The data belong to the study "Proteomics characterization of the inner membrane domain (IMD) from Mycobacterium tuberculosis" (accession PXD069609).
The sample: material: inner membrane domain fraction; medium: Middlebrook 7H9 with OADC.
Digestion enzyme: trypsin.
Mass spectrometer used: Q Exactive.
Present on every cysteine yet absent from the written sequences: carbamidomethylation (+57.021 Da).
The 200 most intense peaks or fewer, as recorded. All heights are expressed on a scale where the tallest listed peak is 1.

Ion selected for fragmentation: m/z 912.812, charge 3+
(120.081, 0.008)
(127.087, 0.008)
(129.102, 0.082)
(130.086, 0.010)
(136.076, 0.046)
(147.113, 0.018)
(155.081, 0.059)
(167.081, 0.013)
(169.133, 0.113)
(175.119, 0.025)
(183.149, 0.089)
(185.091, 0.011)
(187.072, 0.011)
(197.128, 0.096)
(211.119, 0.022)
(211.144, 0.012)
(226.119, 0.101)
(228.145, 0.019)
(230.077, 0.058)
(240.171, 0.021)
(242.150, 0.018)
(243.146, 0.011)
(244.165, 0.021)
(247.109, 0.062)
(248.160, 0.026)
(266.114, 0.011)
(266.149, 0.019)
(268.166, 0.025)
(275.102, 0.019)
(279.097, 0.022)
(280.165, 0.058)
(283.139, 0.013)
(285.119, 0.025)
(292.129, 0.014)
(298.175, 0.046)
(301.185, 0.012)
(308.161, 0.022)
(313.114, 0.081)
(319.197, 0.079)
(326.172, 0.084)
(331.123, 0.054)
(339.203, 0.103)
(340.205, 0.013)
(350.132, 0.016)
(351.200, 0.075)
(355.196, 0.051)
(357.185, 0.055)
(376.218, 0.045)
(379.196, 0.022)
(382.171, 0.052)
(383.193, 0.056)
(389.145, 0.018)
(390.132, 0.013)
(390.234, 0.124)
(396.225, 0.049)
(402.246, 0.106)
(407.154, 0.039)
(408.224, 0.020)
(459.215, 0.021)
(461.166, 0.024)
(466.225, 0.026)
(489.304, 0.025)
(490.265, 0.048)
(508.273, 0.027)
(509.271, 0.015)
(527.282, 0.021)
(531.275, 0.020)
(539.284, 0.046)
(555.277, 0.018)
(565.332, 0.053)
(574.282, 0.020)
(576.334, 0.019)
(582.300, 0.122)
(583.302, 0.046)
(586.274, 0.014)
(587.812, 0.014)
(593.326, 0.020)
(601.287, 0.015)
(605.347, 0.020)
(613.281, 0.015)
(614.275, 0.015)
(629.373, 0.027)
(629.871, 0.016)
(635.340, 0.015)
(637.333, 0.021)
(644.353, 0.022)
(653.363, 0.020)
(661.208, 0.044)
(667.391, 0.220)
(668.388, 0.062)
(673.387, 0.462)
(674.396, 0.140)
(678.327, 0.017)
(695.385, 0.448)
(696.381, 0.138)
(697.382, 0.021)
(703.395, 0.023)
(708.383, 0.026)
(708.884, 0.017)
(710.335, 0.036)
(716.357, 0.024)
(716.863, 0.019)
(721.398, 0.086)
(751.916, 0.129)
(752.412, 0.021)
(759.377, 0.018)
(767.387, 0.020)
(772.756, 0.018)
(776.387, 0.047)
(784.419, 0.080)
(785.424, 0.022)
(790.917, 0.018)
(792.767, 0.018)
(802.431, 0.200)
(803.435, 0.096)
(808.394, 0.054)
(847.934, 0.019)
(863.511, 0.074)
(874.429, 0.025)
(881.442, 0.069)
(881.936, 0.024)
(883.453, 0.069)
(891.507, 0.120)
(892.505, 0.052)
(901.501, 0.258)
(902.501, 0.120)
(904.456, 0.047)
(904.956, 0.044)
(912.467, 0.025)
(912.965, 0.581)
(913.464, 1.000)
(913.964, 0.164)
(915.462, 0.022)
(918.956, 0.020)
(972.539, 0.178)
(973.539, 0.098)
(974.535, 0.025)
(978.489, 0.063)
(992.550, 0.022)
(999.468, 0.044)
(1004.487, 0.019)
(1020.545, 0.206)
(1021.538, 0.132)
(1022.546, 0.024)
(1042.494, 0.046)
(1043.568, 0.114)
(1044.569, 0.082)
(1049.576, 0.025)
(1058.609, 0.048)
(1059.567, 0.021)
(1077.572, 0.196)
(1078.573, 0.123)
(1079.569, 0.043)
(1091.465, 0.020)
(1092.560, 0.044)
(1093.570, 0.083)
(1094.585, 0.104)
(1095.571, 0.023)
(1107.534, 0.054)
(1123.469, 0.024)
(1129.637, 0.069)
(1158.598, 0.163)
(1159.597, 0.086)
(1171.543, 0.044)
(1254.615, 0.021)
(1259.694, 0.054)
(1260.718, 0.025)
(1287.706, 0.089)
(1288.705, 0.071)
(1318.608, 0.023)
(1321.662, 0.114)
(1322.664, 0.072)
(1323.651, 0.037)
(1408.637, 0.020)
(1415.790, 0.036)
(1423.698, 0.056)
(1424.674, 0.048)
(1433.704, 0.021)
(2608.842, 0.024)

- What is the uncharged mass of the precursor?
  M = (m/z − 1.00728) × 3 = 2735.414 Da.

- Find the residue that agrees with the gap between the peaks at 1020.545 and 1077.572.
  The two peaks differ by 57.027; this matches glycine (G), residue mass 57.021.

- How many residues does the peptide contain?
  26 amino acid residues.

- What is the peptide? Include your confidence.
  AREPQLPVEGPIQYDAAVEPSVAATK (prob. 99%)

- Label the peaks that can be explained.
  147.113 y1, 248.160 y2, 319.197 y3, 390.234 y4, 489.304 y5, 576.334 y6, 673.387 y7, 802.431 y8, 901.501 y9, 972.539 y10, 1043.568 y11, 1158.598 y12, 1321.662 y13, 228.145 b2, 357.185 b3, 582.300 b5, 695.385 b6, 891.507 b8, 1020.545 b9, 1077.572 b10, 539.284 b10++, 587.812 b11++, 1287.706 b12, 644.353 b12++, 708.383 b13++, 129.102 y1-H2O, 130.086 y1-NH3, 301.185 y3-H2O, 784.419 y8-H2O, 716.357 y14-H2O++, 211.119 b2-NH3, 283.139 b5-NH3++, 1059.567 b10-H2O, 635.340 b12-H2O++, 874.429 b16-NH3++, 667.391 a6, 863.511 a8, 992.550 a9, 1049.576 a10, 1259.694 a12, 127.087 internal GP-CO, 155.081 internal GP, 167.081 internal PS-H2O, 169.133 internal PV-CO, 183.149 internal LP-CO, 185.091 internal PS, 187.072 internal EG, 197.128 internal PV, 211.144 internal LP, 226.119 internal PQ, 242.150 internal QL, 268.166 internal GPI, 279.097 internal YD, 292.129 internal QY, 308.161 internal PVE-H2O, 326.172 internal PVE, 339.203 internal PQL, 350.132 internal YDA, 355.196 internal PSVA, 383.193 internal PVEG, 396.225 internal GPIQ, 407.154 internal QYD, 527.282 internal PSVAAT, 593.326 internal PVEGPI, 136.076 immonium Y, 340.205 internal PQL 13C, 583.302 b5 13C, 668.388 a6 13C, 674.396 y7 13C, 696.381 b6 13C, 697.382 b6 13C2, 708.884 b13++ 13C, 716.863 y14-H2O++ 13C, 785.424 y8-H2O 13C, 803.435 y8 13C, 892.505 b8 13C, 902.501 y9 13C, 973.539 y10 13C, 974.535 y10 13C2, 1021.538 b9 13C, 1022.546 b9 13C2, 1044.569 y11 13C, 1078.573 b10 13C, 1079.569 b10 13C2, 1159.597 y12 13C, 1260.718 a12 13C, 1288.705 b12 13C, 1322.664 y13 13C, 1323.651 y13 13C2